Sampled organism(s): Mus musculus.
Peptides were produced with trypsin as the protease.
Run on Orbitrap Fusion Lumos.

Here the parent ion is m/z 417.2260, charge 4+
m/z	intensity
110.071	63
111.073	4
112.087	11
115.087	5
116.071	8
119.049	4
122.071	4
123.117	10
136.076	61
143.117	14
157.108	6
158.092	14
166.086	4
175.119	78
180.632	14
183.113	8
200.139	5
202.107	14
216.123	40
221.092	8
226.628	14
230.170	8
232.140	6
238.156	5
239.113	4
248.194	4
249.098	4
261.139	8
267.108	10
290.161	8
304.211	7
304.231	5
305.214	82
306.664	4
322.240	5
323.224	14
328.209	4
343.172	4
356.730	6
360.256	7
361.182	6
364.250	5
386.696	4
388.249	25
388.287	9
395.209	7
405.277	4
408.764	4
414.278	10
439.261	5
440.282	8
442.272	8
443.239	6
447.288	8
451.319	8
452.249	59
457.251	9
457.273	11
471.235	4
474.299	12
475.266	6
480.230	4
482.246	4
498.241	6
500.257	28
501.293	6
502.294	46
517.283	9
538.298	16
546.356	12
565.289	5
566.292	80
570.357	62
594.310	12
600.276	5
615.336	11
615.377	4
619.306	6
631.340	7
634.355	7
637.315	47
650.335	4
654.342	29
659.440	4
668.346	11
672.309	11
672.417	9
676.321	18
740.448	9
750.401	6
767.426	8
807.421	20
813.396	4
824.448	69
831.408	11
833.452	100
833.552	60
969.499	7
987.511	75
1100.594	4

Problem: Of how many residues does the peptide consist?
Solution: Residues: 11.

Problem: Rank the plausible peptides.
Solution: (tmtpro)-M(ox)NLYGLHEGRR (secure)

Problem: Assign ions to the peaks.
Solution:
- imm H, 110.071
- imm H iso1, 111.073
- imm R-NH3, 112.087
- imm Y, 136.076
- y1-H2O, 157.108
- y1-NH3, 158.092
- y1, 175.119
- internal YG, 221.092
- internal HE-CO, 239.113
- internal HE-H2O, 249.098
- internal HE, 267.108
- whole tag, 305.214
- internal EGR, 343.172
- b1, 452.249
- internal YGLH, 471.235
- internal HEGR, 480.230
- y4-NH3, 500.257
- b2-CH4SO, 502.294
- y4, 517.283
- a2, 538.298
- b2, 566.292
- b3-CH4SO, 615.377
- y5-NH3, 637.315
- y5, 654.342
- y6-NH3, 750.401
- y6, 767.426
- y7-NH3, 807.421
- y7, 824.448
- y8-H2O, 969.499
- y8, 987.511
- y9, 1100.594